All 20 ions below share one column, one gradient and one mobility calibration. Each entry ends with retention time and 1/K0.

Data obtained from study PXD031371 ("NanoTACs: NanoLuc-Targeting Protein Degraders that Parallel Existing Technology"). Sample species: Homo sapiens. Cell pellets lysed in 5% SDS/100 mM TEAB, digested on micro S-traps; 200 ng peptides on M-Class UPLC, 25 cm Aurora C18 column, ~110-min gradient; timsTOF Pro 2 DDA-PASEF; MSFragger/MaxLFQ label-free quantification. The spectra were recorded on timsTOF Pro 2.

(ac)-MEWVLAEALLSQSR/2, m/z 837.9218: 118.9 min, 1/K0 1.115
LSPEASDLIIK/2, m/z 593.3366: 71.5 min, 1/K0 0.890
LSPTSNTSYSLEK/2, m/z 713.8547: 51.1 min, 1/K0 0.950
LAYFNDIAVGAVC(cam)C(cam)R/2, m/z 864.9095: 90.4 min, 1/K0 1.065
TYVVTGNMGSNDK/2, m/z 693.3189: 45.1 min, 1/K0 0.942
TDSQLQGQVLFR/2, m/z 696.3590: 68.7 min, 1/K0 0.942
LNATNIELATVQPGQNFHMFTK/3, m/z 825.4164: 92.4 min, 1/K0 0.953
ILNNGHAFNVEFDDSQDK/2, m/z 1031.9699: 70.5 min, 1/K0 1.164
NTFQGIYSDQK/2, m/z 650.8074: 52.5 min, 1/K0 0.912
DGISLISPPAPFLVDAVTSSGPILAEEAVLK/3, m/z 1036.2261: 118.6 min, 1/K0 1.095
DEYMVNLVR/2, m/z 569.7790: 75.1 min, 1/K0 0.872
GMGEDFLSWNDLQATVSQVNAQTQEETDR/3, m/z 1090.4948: 108.8 min, 1/K0 1.072
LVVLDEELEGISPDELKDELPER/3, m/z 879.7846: 101.8 min, 1/K0 0.976
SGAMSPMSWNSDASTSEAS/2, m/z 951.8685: 78.5 min, 1/K0 1.078
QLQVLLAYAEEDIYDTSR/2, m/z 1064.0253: 107.2 min, 1/K0 1.173
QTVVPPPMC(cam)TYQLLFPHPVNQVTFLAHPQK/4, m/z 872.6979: 103.9 min, 1/K0 1.008
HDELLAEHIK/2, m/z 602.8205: 41.5 min, 1/K0 0.927
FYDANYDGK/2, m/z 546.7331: 45.1 min, 1/K0 0.860
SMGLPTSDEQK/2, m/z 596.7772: 44.9 min, 1/K0 0.874
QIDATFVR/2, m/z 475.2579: 52.7 min, 1/K0 0.809